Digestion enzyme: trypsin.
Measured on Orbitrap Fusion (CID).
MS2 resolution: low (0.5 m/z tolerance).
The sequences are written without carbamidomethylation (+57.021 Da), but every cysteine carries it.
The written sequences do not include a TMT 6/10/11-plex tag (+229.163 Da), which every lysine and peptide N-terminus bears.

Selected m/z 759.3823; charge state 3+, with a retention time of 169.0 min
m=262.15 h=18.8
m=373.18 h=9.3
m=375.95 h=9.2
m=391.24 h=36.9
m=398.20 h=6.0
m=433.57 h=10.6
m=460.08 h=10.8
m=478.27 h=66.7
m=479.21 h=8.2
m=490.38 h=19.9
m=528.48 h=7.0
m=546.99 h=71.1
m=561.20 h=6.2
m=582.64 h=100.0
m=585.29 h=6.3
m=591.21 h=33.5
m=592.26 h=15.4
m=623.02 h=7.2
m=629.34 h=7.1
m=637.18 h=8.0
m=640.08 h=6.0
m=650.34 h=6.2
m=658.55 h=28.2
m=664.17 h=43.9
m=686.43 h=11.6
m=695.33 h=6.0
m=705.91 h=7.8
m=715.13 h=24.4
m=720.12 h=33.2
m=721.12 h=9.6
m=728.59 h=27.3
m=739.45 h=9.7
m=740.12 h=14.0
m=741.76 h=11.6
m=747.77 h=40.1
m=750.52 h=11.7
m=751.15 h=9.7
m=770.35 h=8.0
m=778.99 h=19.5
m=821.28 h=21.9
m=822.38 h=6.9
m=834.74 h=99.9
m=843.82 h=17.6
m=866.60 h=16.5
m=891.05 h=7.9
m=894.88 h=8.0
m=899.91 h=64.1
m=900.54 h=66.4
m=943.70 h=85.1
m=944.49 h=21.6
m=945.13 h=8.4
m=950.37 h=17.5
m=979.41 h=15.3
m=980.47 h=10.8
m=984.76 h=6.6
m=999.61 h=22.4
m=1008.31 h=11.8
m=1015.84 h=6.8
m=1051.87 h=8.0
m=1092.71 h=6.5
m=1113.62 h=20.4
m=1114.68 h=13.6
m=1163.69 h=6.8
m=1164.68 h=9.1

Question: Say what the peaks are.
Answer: 262.15 is y2; 391.24 is y3; 478.27 is y4; 591.21 is y5; 720.12 is y6; 821.28 is y7; 950.37 is y8; 1113.62 is y9; 705.91 is y12^2+; 741.76 is y13^2+; 866.60 is b6; 979.41 is b7; 1092.71 is b8; 546.99 is b8^2+; 1163.69 is b9; 582.64 is b9^2+; 664.17 is b10^2+; 728.59 is b11^2+; 778.99 is b12^2+; 843.82 is b13^2+; 899.91 is b14^2+; 943.70 is b15^2+; 1008.31 is b16^2+; 1051.87 is b17^2+; 373.18 is y3-H2O; 834.74 is b13-H2O^2+; 891.05 is b14-H2O^2+; 479.21 is y4 isotope; 592.26 is y5 isotope; 721.12 is y6 isotope; 822.38 is y7 isotope; 980.47 is b7 isotope; 1114.68 is y9 isotope

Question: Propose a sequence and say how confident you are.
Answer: DFMTAALLAYETEISESR - 99%

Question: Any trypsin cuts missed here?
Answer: No site was missed.

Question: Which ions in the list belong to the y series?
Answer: y2, y3, y4, y5, y6, y7, y8, y9, y12 and y13.

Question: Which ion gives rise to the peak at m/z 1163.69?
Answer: mz=1163.69; ion=b9; description=the first 9 residues (DFMTAALLA), charge 1+